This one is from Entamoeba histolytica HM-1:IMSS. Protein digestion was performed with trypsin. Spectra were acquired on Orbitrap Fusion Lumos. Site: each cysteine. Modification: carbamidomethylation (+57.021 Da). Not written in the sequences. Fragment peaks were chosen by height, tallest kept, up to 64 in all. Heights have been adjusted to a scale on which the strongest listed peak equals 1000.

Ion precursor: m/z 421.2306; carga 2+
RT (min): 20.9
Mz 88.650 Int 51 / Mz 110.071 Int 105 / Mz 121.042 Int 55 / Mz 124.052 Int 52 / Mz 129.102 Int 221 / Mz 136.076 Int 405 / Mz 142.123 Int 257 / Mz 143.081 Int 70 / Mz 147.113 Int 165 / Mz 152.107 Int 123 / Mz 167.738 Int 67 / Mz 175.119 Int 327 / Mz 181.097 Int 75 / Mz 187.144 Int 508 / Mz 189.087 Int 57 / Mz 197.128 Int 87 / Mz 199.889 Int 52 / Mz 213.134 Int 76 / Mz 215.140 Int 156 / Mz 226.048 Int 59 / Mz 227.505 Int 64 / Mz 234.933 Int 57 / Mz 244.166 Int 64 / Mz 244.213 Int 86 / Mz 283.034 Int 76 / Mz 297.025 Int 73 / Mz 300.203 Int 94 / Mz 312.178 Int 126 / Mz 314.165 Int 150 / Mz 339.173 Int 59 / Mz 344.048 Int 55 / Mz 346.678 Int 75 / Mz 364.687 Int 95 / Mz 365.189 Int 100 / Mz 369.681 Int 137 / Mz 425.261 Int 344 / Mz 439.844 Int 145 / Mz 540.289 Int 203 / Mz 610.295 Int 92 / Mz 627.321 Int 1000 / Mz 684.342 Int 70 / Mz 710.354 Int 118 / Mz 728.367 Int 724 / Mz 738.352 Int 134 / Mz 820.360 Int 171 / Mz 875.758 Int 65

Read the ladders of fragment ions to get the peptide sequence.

Neutral precursor mass: 840.447 Da, from m/z 421.2306 at charge 2+.

Here is the y series, read from the C-terminus and starting from water plus a proton (19.018):
y1 175.119: +156.101 = R
y2 312.178: +137.059 = H
y3 425.261: +113.083 = L/I
y4 540.289: +115.028 = D
y5 627.321: +87.032 = S
y6 728.367: +101.046 = T
Difference between MH+ and the last y ion: 113.09 = L/I

The match is LTSDIHR (calculated mass 840.445 Da). Telling L from I takes more than these masses.

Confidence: very high, 99%
Explained peaks: 110.071: Imm-H, 175.119: y1+, 187.144: a2+, 189.087: internal TS, 197.128: b2-H2O+, 215.140: b2+, 312.178: y2+, 314.165: y5++, 364.687: y6++, 425.261: y3+, 540.289: y4+, 610.295: y5-NH3+, 627.321: y5+, 710.354: y6-H2O+, 728.367: y6+